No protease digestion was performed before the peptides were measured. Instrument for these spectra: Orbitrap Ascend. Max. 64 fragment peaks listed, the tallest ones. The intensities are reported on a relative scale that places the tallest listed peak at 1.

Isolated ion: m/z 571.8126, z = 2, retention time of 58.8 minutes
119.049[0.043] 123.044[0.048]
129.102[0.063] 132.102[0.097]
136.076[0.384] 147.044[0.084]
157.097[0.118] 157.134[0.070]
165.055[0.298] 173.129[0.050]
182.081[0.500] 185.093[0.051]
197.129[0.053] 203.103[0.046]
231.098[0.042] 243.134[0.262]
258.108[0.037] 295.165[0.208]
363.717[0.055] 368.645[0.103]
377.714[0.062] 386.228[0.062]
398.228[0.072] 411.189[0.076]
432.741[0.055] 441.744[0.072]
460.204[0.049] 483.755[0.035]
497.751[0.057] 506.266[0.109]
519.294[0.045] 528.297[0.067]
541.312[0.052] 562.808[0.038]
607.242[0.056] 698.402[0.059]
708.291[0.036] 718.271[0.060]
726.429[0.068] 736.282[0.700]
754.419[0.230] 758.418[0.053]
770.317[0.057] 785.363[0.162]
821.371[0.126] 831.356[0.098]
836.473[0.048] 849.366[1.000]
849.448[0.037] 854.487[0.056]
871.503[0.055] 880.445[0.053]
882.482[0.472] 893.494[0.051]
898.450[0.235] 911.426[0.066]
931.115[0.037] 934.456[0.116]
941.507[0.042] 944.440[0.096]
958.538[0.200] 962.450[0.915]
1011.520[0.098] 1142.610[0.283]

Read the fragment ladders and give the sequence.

The 2+ precursor ion, m/z 571.8126, has neutral mass 1141.611 Da.

y ladder, starting at 19.018 for water plus a proton, read from the C-terminus:
y1 132.102: +113.084 = L/I
y? 758.418: +626.316 = an open gap
y? 871.503: +113.085 = L/I
y? 958.538: +87.035 = S
From the final y ion to the full peptide (MH+): 184.08 = a gap that fits P + S (order open)

With a proton (1.007) as the starting point, the b ladder from the N-terminus reads:
b2 185.093: +184.086 = a gap that fits P + S (order open)
b? 541.312: +356.219 = an open gap
b? 754.419: +213.107 = a gap that fits G + R, or N + V (order open)
b? 882.482: +128.063 = Q
b? 1011.520: +129.038 = E
Subtract the last b ion from the whole peptide (MH+, less water): 113.09 = L/I

b 541.312 plus y 758.418 differs from the neutral mass plus two protons by 156.10 = R

Putting the steps together: [184.086]SLR[213.107]QEL. This is not a full sequence. L = Leu or Ile.

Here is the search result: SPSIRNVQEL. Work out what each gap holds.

Gap 184.086 -> SP (184.085)
Gap 213.107 -> NV (213.111)
Total: 1141.609 Da calculated, 1141.611 Da from the precursor.

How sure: 0.99
Peak labels:
882.482  b8
243.134  y2-H2O
754.419  b7
958.538  y8
157.097  a2
506.266  b9 2+
1011.520  b9
132.102  y1
441.744  b8 2+
726.429  a7
528.297  y9 2+
377.714  b7 2+
497.751  b9-NH3 2+
854.487  a8
871.503  y7
432.741  b8-H2O 2+
758.418  y6
541.312  b5
185.093  b2
519.294  y9-H2O 2+
941.507  y8-NH3
562.808  p-H2O 2+